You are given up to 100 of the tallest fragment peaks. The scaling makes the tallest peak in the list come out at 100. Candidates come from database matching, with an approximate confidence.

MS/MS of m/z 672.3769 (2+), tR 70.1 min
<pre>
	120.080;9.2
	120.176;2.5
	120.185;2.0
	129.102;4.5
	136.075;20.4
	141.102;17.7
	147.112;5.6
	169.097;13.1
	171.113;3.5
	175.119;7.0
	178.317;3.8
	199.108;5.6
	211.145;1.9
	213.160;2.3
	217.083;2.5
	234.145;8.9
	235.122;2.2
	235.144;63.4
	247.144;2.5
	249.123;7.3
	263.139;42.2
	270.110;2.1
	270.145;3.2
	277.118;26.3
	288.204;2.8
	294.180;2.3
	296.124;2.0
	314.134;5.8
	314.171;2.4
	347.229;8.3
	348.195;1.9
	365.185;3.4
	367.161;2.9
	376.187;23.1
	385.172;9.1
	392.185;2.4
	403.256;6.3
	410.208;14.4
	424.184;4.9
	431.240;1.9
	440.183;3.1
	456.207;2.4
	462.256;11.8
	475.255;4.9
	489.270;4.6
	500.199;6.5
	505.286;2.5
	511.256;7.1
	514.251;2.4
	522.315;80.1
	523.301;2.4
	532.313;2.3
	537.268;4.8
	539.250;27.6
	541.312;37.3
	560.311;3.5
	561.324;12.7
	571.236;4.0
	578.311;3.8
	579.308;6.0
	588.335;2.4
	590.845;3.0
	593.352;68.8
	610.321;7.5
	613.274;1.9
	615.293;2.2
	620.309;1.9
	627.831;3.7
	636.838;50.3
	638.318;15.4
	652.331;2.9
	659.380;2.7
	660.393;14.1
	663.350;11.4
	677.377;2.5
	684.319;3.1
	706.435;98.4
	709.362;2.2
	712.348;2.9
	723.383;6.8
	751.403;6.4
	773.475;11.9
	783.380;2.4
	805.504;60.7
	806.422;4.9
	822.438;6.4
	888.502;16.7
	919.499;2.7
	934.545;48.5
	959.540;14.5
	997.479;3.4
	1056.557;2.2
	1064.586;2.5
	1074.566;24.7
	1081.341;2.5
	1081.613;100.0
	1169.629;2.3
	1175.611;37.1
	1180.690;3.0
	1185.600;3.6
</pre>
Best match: YVFEVLAPHLR [99%]
Mods: none; Elemental formula: C65H98N16O15; Precursor mass error: -0.4 ppm; Explained intensity: 68%; Bond coverage: 10 of 10; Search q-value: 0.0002
Peak labels: {"120.08": "F immonium", "136.08": "Y immonium", "141.10": "int(AP-CO)", "169.10": "int(AP)", "175.12": "y_1", "213.16": "int(VL)", "235.14": "a_2", "247.14": "int(VF)", "249.12": "int(FE-CO)", "263.14": "b_2", "277.12": "int(FE)", "288.20": "y_2", "376.19": "int(VFE)", "403.26": "y_7++", "410.21": "b_3", "475.26": "int(VFEV)", "489.27": "int(FEVL)", "505.29": "y_4-NH3", "511.26": "a_4", "522.32": "y_4", "539.25": "b_4", "541.31": "y_9++", "590.85": "y_10++", "593.35": "y_5", "610.32": "a_5", "620.31": "b_5-H2O", "638.32": "b_5", "706.44": "y_6", "751.40": "b_6", "805.50": "y_7", "822.44": "b_7", "919.50": "b_8", "934.55": "y_8", "1056.56": "b_9", "1064.59": "y_9-NH3", "1081.61": "y_9", "1169.63": "b_10", "1180.69": "y_10"}

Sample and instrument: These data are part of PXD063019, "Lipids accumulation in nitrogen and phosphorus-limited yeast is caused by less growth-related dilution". The study covers Yarrowia lipolytica and Rhodotorula toruloides. The sample: strain: IFO0880; material: cells; method: label-free data-dependent acquisition, Orbitrap Fusion Lumos. Peptides were generated by digestion with trypsin. Fragmentation technique: HCD.